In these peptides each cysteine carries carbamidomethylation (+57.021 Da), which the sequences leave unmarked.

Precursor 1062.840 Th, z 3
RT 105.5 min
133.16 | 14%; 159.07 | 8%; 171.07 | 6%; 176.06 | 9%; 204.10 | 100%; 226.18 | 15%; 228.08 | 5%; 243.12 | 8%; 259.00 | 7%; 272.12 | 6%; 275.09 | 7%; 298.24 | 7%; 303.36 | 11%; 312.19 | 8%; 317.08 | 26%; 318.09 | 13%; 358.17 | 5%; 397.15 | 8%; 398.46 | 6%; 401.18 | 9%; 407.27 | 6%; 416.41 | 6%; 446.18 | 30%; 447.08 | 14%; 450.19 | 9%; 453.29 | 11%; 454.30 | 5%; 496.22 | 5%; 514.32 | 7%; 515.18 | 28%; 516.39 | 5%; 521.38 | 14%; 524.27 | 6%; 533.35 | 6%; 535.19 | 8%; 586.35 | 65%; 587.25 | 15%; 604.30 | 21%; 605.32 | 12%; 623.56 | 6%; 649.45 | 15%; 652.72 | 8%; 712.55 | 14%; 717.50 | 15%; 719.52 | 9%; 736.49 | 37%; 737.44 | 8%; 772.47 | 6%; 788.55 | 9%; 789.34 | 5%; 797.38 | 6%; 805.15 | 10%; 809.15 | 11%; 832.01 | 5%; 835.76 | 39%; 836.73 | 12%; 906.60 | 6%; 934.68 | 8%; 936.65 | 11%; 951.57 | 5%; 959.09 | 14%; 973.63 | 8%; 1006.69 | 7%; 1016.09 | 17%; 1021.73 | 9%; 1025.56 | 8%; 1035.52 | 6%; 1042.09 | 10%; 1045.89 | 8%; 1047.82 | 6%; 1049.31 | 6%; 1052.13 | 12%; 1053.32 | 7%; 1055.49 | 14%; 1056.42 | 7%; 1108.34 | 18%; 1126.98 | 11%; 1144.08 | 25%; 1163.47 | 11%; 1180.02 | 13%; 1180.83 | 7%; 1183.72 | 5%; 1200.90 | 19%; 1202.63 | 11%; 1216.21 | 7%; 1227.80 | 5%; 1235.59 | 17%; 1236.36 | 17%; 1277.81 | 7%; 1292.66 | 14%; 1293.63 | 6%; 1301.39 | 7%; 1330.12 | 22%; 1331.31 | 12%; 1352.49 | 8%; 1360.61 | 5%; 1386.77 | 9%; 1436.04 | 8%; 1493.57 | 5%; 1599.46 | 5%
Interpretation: (+43.01)-CLESAIANAENNHDLDVDDLVVSQAFVGK, 90%
Monoisotopic mass: 3185.4935 Da
Matched intensity: 44%
Bonds covered: 16 of 28
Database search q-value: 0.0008
Species: Methylorubrum extorquens
Fragment assignments: a1 = 176.06; b1 or y2 = 204.10; y3 = 303.36; b2 = 317.08; b3 = 446.18; y4 = 450.19; b4-H2O = 515.18; y5 = 521.38; b4 = 533.35; b5-H2O = 586.35; b5-H2O+i = 587.25; b5 = 604.30; y6 = 649.45; b6 = 717.50; y7-NH3 = 719.52; y7 = 736.49; b7 = 788.55; y8 = 835.76; y8+i = 836.73; y9 = 934.68; b9 = 973.63; y10 = 1047.82; b20²⁺ = 1126.98; y23²⁺ = 1235.59; y12 = 1277.81; y27²⁺ = 1436.04

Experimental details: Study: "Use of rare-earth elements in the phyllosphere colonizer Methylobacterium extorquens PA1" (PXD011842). Sample species: Methylorubrum extorquens PA1. Recorded for this sample: strain: PA1; material: bacterial cells. The digest was prepared with trypsin. Fragment spectra were generated by HCD and measured on Orbitrap Fusion. Fragment tolerance: 0.5 m/z.